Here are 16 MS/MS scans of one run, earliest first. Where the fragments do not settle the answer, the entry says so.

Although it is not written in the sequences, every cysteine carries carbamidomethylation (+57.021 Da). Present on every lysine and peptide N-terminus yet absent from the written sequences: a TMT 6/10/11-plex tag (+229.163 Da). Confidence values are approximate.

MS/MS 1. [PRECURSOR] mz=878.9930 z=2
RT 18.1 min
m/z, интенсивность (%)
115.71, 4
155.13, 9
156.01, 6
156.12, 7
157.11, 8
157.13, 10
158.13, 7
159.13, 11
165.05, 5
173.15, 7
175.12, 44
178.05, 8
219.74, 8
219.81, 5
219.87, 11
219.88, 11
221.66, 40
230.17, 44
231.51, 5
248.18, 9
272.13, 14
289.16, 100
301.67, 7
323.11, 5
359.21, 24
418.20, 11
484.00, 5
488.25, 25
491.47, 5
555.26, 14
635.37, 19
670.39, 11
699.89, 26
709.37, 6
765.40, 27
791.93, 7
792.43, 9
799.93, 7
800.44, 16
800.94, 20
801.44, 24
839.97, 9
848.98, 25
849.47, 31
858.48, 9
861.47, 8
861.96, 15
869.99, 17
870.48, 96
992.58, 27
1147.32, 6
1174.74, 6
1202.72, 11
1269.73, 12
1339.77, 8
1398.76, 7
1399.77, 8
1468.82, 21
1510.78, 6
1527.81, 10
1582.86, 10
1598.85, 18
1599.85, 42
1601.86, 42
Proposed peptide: EEFKPIHENR (prob. 99%)
Marked peaks: 157.11: y1-H2O, 175.12: y1, 230.17: tag ion, 272.13: y2-NH3, 289.16: y2, 359.21: b1, 418.20: y3, 488.25: b2, 555.26: y4, 635.37: y8^2, 670.39: b7^2, 699.89: y9^2, 765.40: y6, 791.93: b9^2, 792.43: b9^2 13C, 869.99: p-H2O^2, 870.48: p-NH3^2, 992.58: b4, 1202.72: b6, 1269.73: y8, 1339.77: b7, 1398.76: y9, 1399.77: y9 13C, 1468.82: b8, 1582.86: b9

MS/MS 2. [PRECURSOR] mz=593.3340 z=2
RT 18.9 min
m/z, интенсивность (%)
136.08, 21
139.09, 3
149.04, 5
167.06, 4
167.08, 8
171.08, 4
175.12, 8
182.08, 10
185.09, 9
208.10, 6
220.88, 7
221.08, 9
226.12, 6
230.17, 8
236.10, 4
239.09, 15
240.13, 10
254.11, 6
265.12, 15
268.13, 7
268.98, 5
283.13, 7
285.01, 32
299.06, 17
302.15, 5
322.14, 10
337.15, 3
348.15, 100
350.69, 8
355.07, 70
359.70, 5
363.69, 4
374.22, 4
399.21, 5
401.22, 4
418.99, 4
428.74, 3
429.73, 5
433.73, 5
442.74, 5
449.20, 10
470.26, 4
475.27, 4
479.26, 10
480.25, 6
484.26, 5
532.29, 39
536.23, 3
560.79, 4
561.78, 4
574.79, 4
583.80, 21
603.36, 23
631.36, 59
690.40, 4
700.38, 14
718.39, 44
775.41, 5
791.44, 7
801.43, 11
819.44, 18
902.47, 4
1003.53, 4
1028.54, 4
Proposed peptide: EMVHALTR (prob. 90%)
Marked peaks: 175.12: y1, 230.17: tag ion, 363.69: b4^2, 399.21: b5^2

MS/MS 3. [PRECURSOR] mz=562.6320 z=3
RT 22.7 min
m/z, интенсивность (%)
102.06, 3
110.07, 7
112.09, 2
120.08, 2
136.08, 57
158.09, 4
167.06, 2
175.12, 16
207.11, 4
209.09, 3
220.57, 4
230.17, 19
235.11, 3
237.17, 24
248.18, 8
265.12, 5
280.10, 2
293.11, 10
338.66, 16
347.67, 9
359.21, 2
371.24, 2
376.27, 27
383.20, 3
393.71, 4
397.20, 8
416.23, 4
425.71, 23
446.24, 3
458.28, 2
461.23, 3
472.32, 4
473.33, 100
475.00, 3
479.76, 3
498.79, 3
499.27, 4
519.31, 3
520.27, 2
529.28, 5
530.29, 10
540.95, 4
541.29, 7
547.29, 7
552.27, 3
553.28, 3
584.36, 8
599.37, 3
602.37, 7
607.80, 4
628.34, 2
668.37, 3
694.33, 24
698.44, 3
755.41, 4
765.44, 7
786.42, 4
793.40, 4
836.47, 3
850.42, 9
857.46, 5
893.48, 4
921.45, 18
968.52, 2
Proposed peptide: SETM(+15.99)VGAYEPK (prob. 99%)
Marked peaks: 102.06: imm. E, 136.08: imm. Y, 207.11: internal AY-CO, 230.17: tag ion, 235.11: internal AY, 237.17: y2^2, 265.12: internal YE-CO, 293.11: internal YE, 376.27: y1, 446.24: b2, 473.33: y2, 529.28: b3-H2O, 547.29: b3, 584.36: y3-H2O, 602.37: y3, 694.33: b4, 765.44: y4, 786.42: b6-CH4SO, 793.40: b5, 836.47: y5, 850.42: b6, 857.46: b7-CH4SO, 921.45: b7

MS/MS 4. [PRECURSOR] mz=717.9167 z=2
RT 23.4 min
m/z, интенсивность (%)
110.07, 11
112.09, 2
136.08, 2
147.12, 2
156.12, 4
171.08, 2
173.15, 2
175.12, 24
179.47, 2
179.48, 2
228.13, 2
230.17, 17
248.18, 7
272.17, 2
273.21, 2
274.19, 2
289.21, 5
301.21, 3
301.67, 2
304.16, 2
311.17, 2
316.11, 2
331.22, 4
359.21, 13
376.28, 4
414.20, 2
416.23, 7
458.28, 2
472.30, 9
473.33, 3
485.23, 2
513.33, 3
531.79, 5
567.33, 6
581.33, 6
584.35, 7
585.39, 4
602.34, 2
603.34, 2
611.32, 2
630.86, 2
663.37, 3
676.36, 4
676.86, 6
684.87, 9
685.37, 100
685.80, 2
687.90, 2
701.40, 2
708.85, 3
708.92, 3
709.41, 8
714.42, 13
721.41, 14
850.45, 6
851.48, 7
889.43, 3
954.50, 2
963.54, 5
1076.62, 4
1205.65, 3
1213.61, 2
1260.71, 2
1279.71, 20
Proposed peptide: unknown

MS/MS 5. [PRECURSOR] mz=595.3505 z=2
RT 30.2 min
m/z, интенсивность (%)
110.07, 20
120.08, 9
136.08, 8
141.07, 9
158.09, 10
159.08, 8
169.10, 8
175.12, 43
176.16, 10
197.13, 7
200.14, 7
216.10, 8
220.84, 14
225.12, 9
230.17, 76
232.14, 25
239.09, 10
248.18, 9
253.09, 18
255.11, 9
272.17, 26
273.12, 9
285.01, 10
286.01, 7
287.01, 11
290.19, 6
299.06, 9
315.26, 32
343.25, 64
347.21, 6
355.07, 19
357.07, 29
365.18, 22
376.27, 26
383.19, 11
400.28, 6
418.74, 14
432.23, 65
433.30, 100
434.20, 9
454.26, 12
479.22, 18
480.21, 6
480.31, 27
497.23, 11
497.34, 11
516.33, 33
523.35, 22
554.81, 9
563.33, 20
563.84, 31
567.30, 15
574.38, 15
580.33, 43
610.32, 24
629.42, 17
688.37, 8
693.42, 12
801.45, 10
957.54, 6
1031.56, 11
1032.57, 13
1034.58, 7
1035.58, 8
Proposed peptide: GLACGIITR (prob. 65%)
Marked peaks: 158.09: y1-NH3, 175.12: y1, 230.17: tag ion, 400.28: b2, 688.37: b5, 801.45: b6

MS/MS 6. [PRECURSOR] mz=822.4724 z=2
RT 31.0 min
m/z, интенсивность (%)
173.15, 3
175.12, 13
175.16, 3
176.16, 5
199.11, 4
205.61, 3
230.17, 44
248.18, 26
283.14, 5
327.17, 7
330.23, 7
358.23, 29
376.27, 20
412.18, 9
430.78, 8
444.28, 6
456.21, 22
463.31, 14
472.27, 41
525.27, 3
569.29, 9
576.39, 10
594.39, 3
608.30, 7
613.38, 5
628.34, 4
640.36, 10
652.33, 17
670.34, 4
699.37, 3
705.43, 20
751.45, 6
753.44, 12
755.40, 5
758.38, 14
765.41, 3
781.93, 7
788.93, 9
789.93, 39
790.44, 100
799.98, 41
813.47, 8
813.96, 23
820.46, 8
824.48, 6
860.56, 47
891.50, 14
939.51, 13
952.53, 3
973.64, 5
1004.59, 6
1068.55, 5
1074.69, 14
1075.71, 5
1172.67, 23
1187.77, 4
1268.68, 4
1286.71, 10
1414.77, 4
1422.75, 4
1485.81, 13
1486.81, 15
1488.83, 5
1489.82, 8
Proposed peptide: QNPALADELSK (prob. 99%)
Marked peaks: 230.17: tag ion, 283.14: internal NPA, 330.23: a1, 358.23: b1, 376.27: y1, 444.28: a2, 463.31: y2, 472.27: b2, 576.39: y3, 640.36: b4, 705.43: y4, 753.44: b5, 813.47: p-H2O^2, 813.96: p-NH3^2, 820.46: y5, 824.48: b6, 891.50: y6, 939.51: b7, 1004.59: y7, 1068.55: b8, 1172.67: y9, 1268.68: b10, 1286.71: y10

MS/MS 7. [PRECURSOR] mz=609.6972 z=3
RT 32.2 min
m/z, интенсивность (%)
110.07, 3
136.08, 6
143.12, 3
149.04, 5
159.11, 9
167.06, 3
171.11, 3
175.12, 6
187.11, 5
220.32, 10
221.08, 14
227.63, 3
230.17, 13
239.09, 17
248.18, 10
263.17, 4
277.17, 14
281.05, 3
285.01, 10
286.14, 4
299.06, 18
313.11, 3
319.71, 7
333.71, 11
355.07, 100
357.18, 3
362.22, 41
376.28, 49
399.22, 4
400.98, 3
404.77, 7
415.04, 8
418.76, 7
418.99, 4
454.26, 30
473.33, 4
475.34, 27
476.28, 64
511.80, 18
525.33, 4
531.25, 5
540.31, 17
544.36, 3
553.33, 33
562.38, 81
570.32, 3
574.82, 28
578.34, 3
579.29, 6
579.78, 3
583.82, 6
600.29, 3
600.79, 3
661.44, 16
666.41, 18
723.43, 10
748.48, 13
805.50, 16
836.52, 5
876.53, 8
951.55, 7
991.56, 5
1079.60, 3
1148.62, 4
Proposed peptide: SHVIGLDAGSVSVK (prob. 99%)
Marked peaks: 110.07: imm. H, 143.12: internal IG-CO, 159.11: internal SV-CO, 171.11: internal IG, 187.11: internal SV, 227.63: b2^2, 230.17: tag ion, 277.17: b3^2, 286.14: internal GLD, 333.71: b4^2, 357.18: internal GLDA, 362.22: b5^2, 376.28: y1, 399.22: internal IGLD, 418.76: b6^2, 454.26: b2, 475.34: y2, 476.28: b7^2, 511.80: b8^2, 525.33: a3, 540.31: b9^2, 544.36: y3-H2O, 553.33: b3, 562.38: y3, 574.82: b10-H2O^2, 583.82: b10^2, 661.44: y4, 666.41: b4, 723.43: b5, 748.48: y5, 805.50: y6, 836.52: b6, 876.53: y7, 951.55: b7, 991.56: y8, 1079.60: b9, 1148.62: b10-H2O

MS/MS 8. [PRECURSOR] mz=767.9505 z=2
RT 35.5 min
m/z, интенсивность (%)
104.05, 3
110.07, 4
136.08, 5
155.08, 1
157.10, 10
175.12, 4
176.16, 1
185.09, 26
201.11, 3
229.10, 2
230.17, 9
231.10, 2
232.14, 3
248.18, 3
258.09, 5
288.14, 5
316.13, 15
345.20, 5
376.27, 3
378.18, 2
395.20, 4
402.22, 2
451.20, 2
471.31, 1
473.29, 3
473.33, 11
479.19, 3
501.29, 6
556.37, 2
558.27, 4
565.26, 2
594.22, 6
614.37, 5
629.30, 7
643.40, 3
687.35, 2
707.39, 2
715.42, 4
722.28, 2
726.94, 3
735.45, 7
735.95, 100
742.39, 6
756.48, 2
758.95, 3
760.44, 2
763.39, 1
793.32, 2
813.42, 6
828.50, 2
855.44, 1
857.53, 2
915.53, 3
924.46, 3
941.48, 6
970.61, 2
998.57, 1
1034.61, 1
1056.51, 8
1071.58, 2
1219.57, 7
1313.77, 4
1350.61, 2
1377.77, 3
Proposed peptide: DGVLTLSM(+15.99)PK (prob. 90%)
Marked peaks: 104.05: imm. M, 230.17: tag ion, 345.20: b1, 376.27: y1, 402.22: b2, 473.29: a3, 473.33: y2, 501.29: b3, 556.37: y3-CH4SO, 614.37: b4, 643.40: y4-CH4SO, 707.39: y4, 715.42: b5, 735.95: p-CH4SO^2, 756.48: y5-CH4SO, 758.95: p-H2O^2, 828.50: b6, 857.53: y6-CH4SO, 915.53: b7, 970.61: y7-CH4SO, 998.57: b8-CH4SO, 1034.61: y7

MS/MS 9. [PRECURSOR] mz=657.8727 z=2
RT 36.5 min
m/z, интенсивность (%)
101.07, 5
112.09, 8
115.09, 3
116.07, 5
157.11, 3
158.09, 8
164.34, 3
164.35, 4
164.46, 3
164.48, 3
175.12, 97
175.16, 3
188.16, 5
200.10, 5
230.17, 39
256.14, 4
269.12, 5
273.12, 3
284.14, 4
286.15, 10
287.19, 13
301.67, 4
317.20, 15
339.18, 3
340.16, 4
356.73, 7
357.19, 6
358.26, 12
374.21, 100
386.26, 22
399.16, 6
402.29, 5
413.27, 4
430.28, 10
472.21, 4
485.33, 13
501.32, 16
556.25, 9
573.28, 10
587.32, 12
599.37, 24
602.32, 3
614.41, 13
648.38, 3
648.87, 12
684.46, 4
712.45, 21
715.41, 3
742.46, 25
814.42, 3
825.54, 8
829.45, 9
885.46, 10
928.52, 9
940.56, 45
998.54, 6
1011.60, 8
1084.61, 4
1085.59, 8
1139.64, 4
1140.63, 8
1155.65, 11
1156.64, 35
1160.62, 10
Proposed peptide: SIAIQPWDR (prob. 99%)
Marked peaks: 101.07: imm. Q, 112.09: imm. R-NH3, 157.11: y1-H2O, 158.09: y1-NH3, 175.12: y1, 230.17: tag ion, 273.12: y2-NH3, 317.20: b1, 399.16: internal PWD, 402.29: a2, 430.28: b2, 501.32: b3, 556.25: y4-NH3, 573.28: y4, 614.41: b4, 648.87: p-H2O^2, 742.46: b5, 814.42: y6, 885.46: y7, 998.54: y8, 1140.63: b8
Probably co-isolated: GVVNILDAQR, 2+, precursor 657.39. Ions: 374.21: y3, 386.26: b2, 485.33: b3, 599.37: b4, 602.32: y5, 712.45: b5, 825.54: b6, 829.45: y7, 928.52: y8, 940.56: b7, 1011.60: b8

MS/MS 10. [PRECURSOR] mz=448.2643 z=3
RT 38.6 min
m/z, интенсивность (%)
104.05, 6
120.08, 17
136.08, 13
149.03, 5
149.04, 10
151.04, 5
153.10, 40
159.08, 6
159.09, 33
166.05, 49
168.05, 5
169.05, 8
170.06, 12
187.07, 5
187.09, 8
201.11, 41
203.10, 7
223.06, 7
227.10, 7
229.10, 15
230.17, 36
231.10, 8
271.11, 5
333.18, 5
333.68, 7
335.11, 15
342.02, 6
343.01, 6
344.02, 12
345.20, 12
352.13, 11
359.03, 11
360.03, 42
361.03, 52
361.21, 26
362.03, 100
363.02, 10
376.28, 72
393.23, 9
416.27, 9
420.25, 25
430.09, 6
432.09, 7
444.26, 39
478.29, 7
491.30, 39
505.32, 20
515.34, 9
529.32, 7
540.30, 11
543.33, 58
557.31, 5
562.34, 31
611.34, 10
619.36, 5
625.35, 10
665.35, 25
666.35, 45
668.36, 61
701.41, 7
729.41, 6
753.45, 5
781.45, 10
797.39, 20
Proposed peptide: YFAGLADK (prob. 95%)
Marked peaks: 120.08: imm. F, 136.08: imm. Y, 230.17: tag ion, 376.28: y1, 393.23: b1, 491.30: y2, 540.30: b2, 562.34: y3, 611.34: b3, 668.36: b4, 753.45: a5, 781.45: b5

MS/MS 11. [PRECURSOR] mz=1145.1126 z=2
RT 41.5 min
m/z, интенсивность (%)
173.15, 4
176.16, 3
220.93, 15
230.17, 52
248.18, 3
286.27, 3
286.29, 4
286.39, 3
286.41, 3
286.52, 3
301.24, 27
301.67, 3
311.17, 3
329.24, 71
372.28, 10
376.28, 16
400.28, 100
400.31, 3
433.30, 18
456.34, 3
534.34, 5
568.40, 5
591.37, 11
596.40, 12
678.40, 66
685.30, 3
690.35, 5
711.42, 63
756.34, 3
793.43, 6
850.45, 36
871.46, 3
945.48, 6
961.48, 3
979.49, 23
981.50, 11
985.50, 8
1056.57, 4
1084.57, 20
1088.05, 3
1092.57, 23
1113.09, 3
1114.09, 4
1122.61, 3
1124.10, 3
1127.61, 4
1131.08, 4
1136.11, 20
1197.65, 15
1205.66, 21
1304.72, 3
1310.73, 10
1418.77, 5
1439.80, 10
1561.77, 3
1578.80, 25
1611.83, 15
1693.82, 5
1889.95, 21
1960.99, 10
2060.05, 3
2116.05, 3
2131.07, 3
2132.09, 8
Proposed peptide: VAPVDCNVLLEGDSGTGK (prob. 99%)
Marked peaks: 230.17: tag ion, 301.24: a1, 329.24: b1, 372.28: a2, 376.28: y1, 400.28: b2, 433.30: y2, 534.34: y3, 568.40: a4, 591.37: y4, 596.40: b4, 678.40: y5, 685.30: internal PVDCNV, 711.42: b5, 793.43: y6, 850.45: y7, 871.46: b6, 945.48: y16^2, 961.48: y8-H2O, 979.49: y8, 985.50: b7, 1056.57: a8, 1084.57: b8, 1092.57: y9, 1136.11: p-H2O^2, 1197.65: b9, 1205.66: y10, 1304.72: y11, 1310.73: b10, 1418.77: y12, 1561.77: y13-NH3, 1578.80: y13, 1611.83: b13, 1693.82: y14, 1889.95: y16, 1960.99: y17

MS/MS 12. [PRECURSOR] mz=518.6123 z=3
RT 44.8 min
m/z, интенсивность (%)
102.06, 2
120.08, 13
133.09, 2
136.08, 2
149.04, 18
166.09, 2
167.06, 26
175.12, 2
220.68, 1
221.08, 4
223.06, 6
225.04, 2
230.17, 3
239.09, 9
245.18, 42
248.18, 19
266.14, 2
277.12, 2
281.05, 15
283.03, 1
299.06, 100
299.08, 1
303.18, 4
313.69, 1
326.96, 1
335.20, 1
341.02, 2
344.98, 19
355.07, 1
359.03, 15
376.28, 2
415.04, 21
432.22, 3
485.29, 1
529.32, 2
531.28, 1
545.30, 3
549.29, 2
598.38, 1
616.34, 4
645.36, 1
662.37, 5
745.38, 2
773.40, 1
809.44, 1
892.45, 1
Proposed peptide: M(+15.99)ATLFEALEQR (prob. 90%)
Marked peaks: 102.06: imm. E, 120.08: imm. F, 175.12: y1, 230.17: tag ion, 303.18: y2, 432.22: y3, 485.29: b3-CH4SO, 531.28: b3-H2O, 545.30: y4, 549.29: b3, 598.38: b4-CH4SO, 616.34: y5, 662.37: b4, 745.38: y6, 809.44: b5, 892.45: y7

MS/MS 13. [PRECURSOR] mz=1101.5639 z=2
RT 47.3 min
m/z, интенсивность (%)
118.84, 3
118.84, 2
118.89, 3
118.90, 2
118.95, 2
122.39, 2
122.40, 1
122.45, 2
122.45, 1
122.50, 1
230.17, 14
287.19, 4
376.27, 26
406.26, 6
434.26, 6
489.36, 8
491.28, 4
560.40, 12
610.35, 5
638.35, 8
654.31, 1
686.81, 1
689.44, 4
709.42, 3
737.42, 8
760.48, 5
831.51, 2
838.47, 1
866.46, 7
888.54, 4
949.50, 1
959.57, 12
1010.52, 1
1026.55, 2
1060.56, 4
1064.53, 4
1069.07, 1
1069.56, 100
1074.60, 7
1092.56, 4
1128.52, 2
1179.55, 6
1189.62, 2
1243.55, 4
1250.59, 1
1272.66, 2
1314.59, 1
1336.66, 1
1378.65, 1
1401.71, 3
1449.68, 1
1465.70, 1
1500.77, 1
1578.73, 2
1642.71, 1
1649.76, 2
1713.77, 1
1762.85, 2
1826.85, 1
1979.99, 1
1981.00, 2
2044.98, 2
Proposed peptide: GFGFVEM(+15.99)DDAGAAEAIK (prob. 99%)
Marked peaks: 230.17: tag ion, 287.19: b1, 376.27: y1, 406.26: a2, 434.26: b2, 489.36: y2, 491.28: b3, 560.40: y3, 610.35: a4, 638.35: b4, 689.44: y4, 709.42: a5, 737.42: b5, 760.48: y5, 831.51: y6, 838.47: a6, 866.46: b6, 888.54: y7, 949.50: b7-CH4SO, 959.57: y8, 1064.53: b8-CH4SO, 1069.56: p-CH4SO^2, 1074.60: y9, 1092.56: p-H2O^2, 1128.52: b8, 1179.55: b9-CH4SO, 1189.62: y10, 1243.55: b9, 1250.59: b10-CH4SO, 1272.66: y11-CH4SO, 1314.59: b10, 1336.66: y11, 1378.65: b12-CH4SO, 1401.71: y12-CH4SO, 1449.68: b13-CH4SO, 1465.70: y12, 1500.77: y13-CH4SO, 1578.73: b14-CH4SO, 1642.71: b14, 1649.76: b15-CH4SO, 1713.77: b15, 1762.85: b16-CH4SO, 1826.85: b16

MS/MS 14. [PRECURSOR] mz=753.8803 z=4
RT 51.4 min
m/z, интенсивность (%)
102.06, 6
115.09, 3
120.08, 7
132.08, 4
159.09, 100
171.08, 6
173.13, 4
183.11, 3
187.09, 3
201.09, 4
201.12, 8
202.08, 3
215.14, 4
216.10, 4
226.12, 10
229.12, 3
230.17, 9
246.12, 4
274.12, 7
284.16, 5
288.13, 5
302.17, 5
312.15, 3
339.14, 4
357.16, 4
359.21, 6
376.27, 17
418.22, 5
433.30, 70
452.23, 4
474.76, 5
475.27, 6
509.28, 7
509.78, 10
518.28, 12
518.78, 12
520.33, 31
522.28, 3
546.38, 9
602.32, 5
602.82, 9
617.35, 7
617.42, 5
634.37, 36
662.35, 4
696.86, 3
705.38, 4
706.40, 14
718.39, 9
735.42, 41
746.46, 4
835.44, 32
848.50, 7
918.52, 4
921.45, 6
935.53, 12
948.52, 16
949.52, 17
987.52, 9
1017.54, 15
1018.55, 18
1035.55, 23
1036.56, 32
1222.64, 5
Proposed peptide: TMGSVSELSDATAQNMDEAVEAIGK (prob. 90%)
Marked peaks: 102.06: imm. E, 230.17: tag ion, 376.27: y1, 433.30: y2, 546.38: y3, 617.42: y4, 705.38: b5, 746.46: y5, 921.45: b7
Probably co-isolated: EYLAEISWTSLTNSGK, 3+, precursor 753.08. Ions: 520.33: y3, 522.28: b2, 634.37: y4, 706.40: b4, 735.42: y5, 835.44: b5, 848.50: y6, 935.53: y7, 948.52: b6, 1035.55: b7

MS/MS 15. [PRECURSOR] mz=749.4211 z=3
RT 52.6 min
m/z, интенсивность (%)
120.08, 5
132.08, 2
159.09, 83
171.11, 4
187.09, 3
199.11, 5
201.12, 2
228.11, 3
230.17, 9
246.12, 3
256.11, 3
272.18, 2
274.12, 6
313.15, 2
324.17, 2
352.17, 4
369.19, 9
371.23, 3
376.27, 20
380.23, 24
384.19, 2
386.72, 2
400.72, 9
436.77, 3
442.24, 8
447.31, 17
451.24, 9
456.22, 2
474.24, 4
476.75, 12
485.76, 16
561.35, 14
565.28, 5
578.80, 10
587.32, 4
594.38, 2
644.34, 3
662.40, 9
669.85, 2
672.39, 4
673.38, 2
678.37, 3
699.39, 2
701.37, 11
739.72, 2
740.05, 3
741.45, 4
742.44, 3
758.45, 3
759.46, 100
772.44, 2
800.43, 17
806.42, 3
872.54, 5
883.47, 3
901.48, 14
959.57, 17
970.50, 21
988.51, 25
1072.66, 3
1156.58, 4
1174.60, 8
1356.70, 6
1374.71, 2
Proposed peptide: EDIGGVTSWISLPTNAK (prob. 99%)
Marked peaks: 159.09: imm. W, 171.11: internal IG, 199.11: internal PT, 201.12: internal VT, 230.17: tag ion, 246.12: internal SW-CO, 256.11: internal SW-H2O, 274.12: internal SW, 313.15: internal PTN, 371.23: y5-H2O^2, 376.27: y1, 380.23: y5^2, 384.19: internal PTNA, 436.77: y6^2, 447.31: y2, 474.24: b2, 561.35: y3, 587.32: b3, 644.34: b4, 662.40: y4, 673.38: a5, 701.37: b5, 741.45: y5-H2O, 759.46: y5, 772.44: a6, 800.43: b6, 872.54: y6, 883.47: b7-H2O, 901.48: b7, 959.57: y7, 970.50: b8-H2O, 988.51: b8, 1072.66: y8, 1156.58: b9-H2O, 1174.60: b9, 1356.70: b11-H2O, 1374.71: b11

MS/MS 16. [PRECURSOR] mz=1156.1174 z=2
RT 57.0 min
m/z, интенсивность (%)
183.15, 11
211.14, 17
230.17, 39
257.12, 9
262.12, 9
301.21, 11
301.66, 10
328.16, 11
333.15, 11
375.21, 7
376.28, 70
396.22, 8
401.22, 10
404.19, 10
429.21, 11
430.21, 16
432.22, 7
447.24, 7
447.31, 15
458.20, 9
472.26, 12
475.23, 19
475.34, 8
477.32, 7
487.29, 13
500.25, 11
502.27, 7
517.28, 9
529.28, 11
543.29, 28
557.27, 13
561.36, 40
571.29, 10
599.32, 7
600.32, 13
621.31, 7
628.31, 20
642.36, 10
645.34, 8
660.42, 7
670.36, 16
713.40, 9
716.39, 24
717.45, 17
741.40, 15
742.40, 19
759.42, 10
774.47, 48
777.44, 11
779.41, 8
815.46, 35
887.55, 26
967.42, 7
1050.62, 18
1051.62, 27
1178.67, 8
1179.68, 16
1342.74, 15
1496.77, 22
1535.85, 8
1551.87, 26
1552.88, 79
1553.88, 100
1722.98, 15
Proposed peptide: AWTGAVPVFWEETMTK (prob. 90%)
Marked peaks: 230.17: tag ion, 301.21: b1, 376.28: y1, 477.32: y2, 487.29: b2, 716.39: b5, 815.46: b6, 1496.77: y10

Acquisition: The analysed material came from Oceanidesulfovibrio marinus. Recorded for this sample: run type: fraction series; strain: CS1; material: cells. Enzyme: trypsin. The measurements used Q Exactive Plus as the mass spectrometer and HCD for fragmentation.